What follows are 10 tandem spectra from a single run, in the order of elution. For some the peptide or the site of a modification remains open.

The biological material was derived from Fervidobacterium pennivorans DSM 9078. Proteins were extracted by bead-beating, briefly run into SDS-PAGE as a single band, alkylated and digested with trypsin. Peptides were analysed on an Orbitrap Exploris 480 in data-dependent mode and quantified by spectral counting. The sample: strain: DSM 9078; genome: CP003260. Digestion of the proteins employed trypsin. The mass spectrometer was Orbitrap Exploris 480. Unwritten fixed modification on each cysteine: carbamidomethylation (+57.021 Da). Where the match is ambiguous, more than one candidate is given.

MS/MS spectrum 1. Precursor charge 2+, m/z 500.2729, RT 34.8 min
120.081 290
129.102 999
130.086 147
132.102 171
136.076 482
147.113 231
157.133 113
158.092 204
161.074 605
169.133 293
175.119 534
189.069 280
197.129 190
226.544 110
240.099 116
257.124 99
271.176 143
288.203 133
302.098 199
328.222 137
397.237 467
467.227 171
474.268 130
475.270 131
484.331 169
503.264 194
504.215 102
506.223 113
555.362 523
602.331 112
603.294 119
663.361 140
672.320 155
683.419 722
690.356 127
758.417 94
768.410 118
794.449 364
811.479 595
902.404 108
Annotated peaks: y1 at 132.102, a2 at 161.074, b2 at 189.069, y3 at 328.222, y5 at 555.362, b6 at 672.320, y6 at 683.419, y7-NH3 at 794.449, y7 at 811.479
Likeliest peptide: GMQQARPVL (prob. 0.99)
Modified residues: none
Intensity explained: 35%
Peptide ends: one end was not made by the enzyme
Stretches of unproven order: G1-M2, A5-R6, P7-V8

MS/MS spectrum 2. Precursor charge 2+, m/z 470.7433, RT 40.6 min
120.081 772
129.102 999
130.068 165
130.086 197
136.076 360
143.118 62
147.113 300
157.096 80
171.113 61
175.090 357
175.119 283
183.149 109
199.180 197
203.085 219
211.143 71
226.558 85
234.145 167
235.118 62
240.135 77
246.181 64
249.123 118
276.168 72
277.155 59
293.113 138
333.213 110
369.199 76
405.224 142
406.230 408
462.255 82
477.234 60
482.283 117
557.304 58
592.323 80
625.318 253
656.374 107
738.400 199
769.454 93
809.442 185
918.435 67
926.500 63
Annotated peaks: y1-H2O at 129.102, y1-NH3 at 130.086, imm Y at 136.076, y1 at 147.113, a2 at 175.090, b2 at 203.085, y2 at 234.145, y3 at 333.213, y7^2 at 405.224, y4 at 462.255, AIYE internal at 477.234, y5 at 625.318, y6 at 738.400, y7 at 809.442
Likeliest peptide: MAIYEVSK (prob. 0.99)
Modified residues: none
Intensity explained: 51%
Peptide ends: one end was not made by the enzyme
Stretches of unproven order: none

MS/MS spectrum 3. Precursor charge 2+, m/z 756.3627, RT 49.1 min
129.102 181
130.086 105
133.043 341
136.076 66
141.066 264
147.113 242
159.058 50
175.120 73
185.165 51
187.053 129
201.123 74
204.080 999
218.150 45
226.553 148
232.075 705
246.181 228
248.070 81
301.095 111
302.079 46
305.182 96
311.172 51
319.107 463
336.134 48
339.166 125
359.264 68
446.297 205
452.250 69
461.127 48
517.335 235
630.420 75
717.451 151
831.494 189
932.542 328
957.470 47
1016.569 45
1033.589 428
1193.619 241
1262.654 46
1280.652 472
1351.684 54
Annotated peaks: y1-H2O at 129.102, y1-NH3 at 130.086, a1 at 133.043, y1 at 147.113, SI internal at 201.123, a2 at 204.080, b2 at 232.075, y2 at 246.181, SC internal at 248.070, b3-H2O at 301.095, b3 at 319.107, y3 at 359.264, y4 at 446.297, b4-H2O at 461.127, y5 at 517.335, y6 at 630.420, y7 at 717.451, y8 at 831.494, y9 at 932.542, y10-NH3 at 1016.569, y10 at 1033.589, y11 at 1193.619, y12 at 1280.652, y13 at 1351.684
Likeliest peptide: CASCTTNSIASIVK (prob. 0.99)
Modified residues: only the fixed ones
Intensity explained: 82%
Peptide ends: one end was not made by the enzyme
Stretches of unproven order: none

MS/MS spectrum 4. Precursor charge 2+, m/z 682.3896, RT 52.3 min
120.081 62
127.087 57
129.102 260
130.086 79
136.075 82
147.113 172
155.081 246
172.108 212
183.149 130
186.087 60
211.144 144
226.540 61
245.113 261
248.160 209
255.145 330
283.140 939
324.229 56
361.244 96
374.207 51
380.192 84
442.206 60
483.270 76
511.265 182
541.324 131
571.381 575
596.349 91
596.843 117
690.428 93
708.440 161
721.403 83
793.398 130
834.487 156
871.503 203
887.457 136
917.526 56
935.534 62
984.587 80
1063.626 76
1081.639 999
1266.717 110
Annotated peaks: a2 at 127.087, y1-H2O at 129.102, y1-NH3 at 130.086, imm Y at 136.075, y1 at 147.113, b2 at 155.081, PI-CO internal at 183.149, GQ internal at 186.087, PI internal at 211.144, y2 at 248.160, a3 at 255.145, b3 at 283.140, PLL internal at 324.229, y3 at 361.244, PIY internal at 374.207, b4 at 380.192, PIYH internal at 511.265, y9^2 at 541.324, y5 at 571.381, y10-H2O^2 at 596.349, y10-NH3^2 at 596.843, y6-H2O at 690.428, y6 at 708.440, PIYHPL internal at 721.403, b7 at 793.398, y7 at 871.503, y8 at 984.587, y9-H2O at 1063.626, y9 at 1081.639, y11 at 1266.717
Likeliest peptide: PGQPIYHPLLTK (prob. 0.99)
Modified residues: none
Intensity explained: 84%
Peptide ends: one end was not made by the enzyme
Stretches of unproven order: P8-L9

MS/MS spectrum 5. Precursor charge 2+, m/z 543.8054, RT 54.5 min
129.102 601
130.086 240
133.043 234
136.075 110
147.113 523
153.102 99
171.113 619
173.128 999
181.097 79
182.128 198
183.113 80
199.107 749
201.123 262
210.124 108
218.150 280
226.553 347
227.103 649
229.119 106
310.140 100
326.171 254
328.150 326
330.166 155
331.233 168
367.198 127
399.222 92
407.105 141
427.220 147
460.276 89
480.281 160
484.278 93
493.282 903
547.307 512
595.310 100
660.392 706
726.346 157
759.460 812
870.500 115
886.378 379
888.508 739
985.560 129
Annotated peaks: y1-H2O at 129.102, y1-NH3 at 130.086, y1 at 147.113, a2 at 171.113, b2-H2O at 181.097, b2 at 199.107, y2-NH3 at 201.123, y2 at 218.150, PE internal at 227.103, EV internal at 229.119, b3-H2O at 310.140, PEV internal at 326.171, b3 at 328.150, ISE internal at 330.166, y3 at 331.233, a4 at 399.222, b4 at 427.220, y4 at 460.276, y9-H2O^2 at 484.278, y9^2 at 493.282, y5 at 547.307, y6 at 660.392, y7 at 759.460, y8-H2O at 870.500, y8 at 888.508, y9 at 985.560
Likeliest peptide: TPEVISELAK (prob. 0.99)
Modified residues: none
Intensity explained: 74%
Peptide ends: one end was not made by the enzyme
Stretches of unproven order: none

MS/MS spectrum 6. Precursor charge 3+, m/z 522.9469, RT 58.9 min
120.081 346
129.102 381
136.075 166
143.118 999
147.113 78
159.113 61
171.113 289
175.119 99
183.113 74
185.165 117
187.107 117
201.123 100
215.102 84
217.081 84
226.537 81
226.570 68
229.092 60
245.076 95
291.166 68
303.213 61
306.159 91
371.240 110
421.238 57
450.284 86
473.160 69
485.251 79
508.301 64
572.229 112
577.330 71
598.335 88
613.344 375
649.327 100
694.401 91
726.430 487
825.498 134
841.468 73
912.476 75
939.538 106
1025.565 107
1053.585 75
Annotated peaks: imm F at 120.081, y1-H2O at 129.102, imm Y at 136.075, a2 at 143.118, y1 at 147.113, b2 at 171.113, VD-CO internal at 187.107, VD internal at 215.102, DE-CO internal at 217.081, NN internal at 229.092, DE internal at 245.076, y2 at 303.213, y3 at 450.284, DENN internal at 473.160, y4 at 613.344, y10^2 at 649.327, y5 at 726.430, y6 at 825.498, y7 at 939.538, y8 at 1053.585
Likeliest peptide: GLVDENNVIYFRK (prob. 0.99)
Modified residues: none
Intensity explained: 71%
Peptide ends: one end was not made by the enzyme
Stretches of unproven order: G1-L2, D4-E5

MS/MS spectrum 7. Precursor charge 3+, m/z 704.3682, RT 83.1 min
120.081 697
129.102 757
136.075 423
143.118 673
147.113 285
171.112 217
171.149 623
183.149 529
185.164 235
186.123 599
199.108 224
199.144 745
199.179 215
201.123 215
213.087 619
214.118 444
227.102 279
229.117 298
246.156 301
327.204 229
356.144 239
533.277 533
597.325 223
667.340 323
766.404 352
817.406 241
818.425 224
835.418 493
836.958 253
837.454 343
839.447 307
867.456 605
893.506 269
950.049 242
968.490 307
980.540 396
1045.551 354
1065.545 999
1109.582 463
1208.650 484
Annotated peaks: y1-H2O at 129.102, imm Y at 136.075, y1 at 147.113, PEE internal at 356.144, y9^2 at 533.277, y5 at 597.325, b7-H2O at 817.406, b7 at 835.418, y7 at 839.447, y8 at 968.490, b9 at 1045.551, y9 at 1065.545
Likeliest peptide: YKLVDDTPLPEELYSLSK picked at isotope +1 (prob. 0.90)
Modified residues: none
Intensity explained: 32%
Stretches of unproven order: Y1-T7, P8-L9, E12-L13, Y14-S17

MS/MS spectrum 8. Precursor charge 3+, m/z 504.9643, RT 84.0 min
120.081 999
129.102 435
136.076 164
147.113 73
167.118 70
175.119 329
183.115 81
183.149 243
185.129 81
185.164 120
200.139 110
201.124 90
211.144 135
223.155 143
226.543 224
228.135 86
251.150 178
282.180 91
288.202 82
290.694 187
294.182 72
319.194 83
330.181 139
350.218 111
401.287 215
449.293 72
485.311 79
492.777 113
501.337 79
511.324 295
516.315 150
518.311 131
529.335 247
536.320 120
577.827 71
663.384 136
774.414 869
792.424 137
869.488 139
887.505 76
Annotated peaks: imm F at 120.081, y1 at 175.119, SL-H2O internal at 183.115, SL internal at 201.124, b2-NH3 at 211.144, y2 at 288.202, y3 at 401.287, y8^2 at 492.777, a5 at 501.337, b5-H2O at 511.324, y4 at 516.315, b5 at 529.335, y5 at 663.384, y6 at 774.414, y7-H2O at 869.488, y7 at 887.505
Likeliest peptide: KVSLTPLE[Dehydrated]FDLLR (prob. 0.85)
Modified residues: dehydration on E8
Intensity explained: 56%
Stretches of unproven order: K1-T5

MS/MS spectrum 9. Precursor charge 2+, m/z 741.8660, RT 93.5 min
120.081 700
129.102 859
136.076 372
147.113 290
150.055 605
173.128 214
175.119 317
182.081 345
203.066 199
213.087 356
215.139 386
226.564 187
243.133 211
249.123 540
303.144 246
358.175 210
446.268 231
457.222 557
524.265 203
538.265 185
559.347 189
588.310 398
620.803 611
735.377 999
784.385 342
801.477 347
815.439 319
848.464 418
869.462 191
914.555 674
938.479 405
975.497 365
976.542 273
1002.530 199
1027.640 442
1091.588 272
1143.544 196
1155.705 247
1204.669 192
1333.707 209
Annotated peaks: imm F at 120.081, a2 at 215.139, b2 at 243.133, y2 at 303.144, y4 at 457.222, y11^2 at 620.803, b7 at 784.385, y10 at 1143.544
Likeliest peptide: ELPPFAELEPGHF (prob. 0.85)
Modified residues: none
Intensity explained: 22%
Peptide ends: one end was not made by the enzyme
Stretches of unproven order: E1-L2, P4-E7, L8-E9, P10-G11, H12-F13

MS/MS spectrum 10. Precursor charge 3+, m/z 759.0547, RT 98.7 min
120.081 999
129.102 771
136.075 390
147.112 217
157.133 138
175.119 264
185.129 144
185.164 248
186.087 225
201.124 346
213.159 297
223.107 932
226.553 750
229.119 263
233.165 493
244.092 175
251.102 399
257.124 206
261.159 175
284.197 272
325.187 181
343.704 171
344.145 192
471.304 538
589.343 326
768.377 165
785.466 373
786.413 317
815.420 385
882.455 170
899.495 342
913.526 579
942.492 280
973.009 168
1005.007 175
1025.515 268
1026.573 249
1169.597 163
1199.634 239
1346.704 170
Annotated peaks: y1 at 175.119, y4 at 471.304, y7 at 786.413, y8-NH3 at 882.455, y8 at 899.495, b19-H2O^2 at 1005.007
Likeliest peptide: M[Oxidation]ADQISDAILDAIIAEDPKAR picked at isotope +3 (prob. 0.50)